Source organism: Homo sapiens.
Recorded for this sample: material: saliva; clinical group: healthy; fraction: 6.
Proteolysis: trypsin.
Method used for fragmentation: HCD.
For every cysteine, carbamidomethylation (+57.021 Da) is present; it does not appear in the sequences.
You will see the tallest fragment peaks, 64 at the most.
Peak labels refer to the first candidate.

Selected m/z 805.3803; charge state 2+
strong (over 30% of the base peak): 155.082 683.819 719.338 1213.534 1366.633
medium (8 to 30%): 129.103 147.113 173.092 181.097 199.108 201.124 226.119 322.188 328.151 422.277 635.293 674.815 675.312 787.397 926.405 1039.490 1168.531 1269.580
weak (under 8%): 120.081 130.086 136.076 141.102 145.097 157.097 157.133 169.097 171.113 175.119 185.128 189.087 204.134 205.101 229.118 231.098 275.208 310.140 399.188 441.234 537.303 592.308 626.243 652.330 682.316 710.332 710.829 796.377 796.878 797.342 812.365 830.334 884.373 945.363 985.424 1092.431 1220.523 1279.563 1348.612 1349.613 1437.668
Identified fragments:
147.113 y1+ +K
275.208 y2+ +K
422.277 y3+ +F
537.303 y4+ +D
652.330 y5+ +D
812.365 y6+ +C
926.405 y7+ +N
1039.490 y8+ +L
1168.531 y9+ +E
1269.580 y10+ +T
635.293 y10++
1366.633 y11+ +P
683.819 y11++
1437.668 y12+ +A
719.338 y12++
173.092 b2+ +AT
129.103 y1-H2O+
130.086 y1-NH3+
1348.612 y11-H2O+
1349.613 y11-NH3+
674.815 y11-H2O++
675.312 y11-NH3++
710.332 y12-H2O++
710.829 y12-NH3++
155.082 b2-H2O+
226.119 b3-H2O+
145.097 a2+
796.377 precursor-H2O++
141.102 int AP-CO
169.097 int AP
171.113 int PT-CO
181.097 int PT-H2O
199.108 int PT
231.098 int TE
310.140 int PTE-H2O
328.151 int PTE
399.188 int APTE
441.234 int PTEL
120.081 F immonium
796.878 precursor-H2O++ iso1
Suggested sequence: ATAPTELNCDDFKK, firm
Chemical formula: C68H108N18O25S | Calculated mass: 1608.7454 Da | Precursor error: +0.4 ppm | Protein: Serine protease inhibitor Kazal-type 5 (SPINK5, Q9NQ38) | Taxon: Homo sapiens | Observed mass: 1608.746 Da